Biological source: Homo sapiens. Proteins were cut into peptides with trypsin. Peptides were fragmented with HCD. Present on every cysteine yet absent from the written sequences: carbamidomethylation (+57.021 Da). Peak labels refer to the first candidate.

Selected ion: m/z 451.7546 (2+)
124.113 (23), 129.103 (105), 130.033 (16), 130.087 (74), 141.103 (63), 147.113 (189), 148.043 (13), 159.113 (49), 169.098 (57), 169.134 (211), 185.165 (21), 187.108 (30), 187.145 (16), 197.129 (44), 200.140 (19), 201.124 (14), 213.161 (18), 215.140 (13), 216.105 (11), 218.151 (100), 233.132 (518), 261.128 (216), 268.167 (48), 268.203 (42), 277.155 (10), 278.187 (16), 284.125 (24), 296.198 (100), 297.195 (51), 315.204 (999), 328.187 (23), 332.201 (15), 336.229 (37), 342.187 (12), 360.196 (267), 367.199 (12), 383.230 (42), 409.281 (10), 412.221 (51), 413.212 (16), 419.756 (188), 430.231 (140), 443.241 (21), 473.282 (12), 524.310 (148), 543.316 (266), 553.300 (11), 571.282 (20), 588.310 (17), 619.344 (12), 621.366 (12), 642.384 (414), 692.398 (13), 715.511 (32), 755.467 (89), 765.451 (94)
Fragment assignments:
m/z 147.113: y1+ +K
m/z 218.151: y2+ +A
m/z 315.204: y3+ +P
m/z 430.231: y4+ +D
m/z 543.316: y5+ +I
m/z 642.384: y6+ +V
m/z 755.467: y7+ +L
m/z 261.128: b2+ +M[Oxidation]L
m/z 360.196: b3+ +V
m/z 473.282: b4+ +I
m/z 588.310: b5+ +D
m/z 129.103: y1-H2O+
m/z 130.087: y1-NH3+
m/z 200.140: y2-H2O+
m/z 201.124: y2-NH3+
m/z 297.195: y3-H2O+
m/z 412.221: y4-H2O+
m/z 197.129: b2-CH4SO+
m/z 296.198: b3-CH4SO+
m/z 342.187: b3-H2O+
m/z 409.281: b4-CH4SO+
m/z 524.310: b5-CH4SO+
m/z 621.366: b6-CH4SO+
m/z 692.398: b7-CH4SO+
m/z 233.132: a2+
m/z 332.201: a3+
m/z 419.756: precursor-CH4SO++
m/z 443.241: precursor-NH3++
m/z 141.103: int. PA-CO
m/z 169.098: int. PA
m/z 185.165: int. LV-CO
m/z 213.161: int. LV
m/z 284.125: int. DPA
m/z 328.187: int. VID
Call: M[Oxidation]LVIDPAK 0.99
Modifications: oxidation on M1
Formula: C40H71N9O12S
Precursor error: +0.4 ppm
Intensity explained: 85%
Source protein: Mitogen-activated protein kinase 10 (MAPK10, P53779)
Position in protein: 339-346
Protein's organism: Homo sapiens
Measured neutral mass: 901.495 Da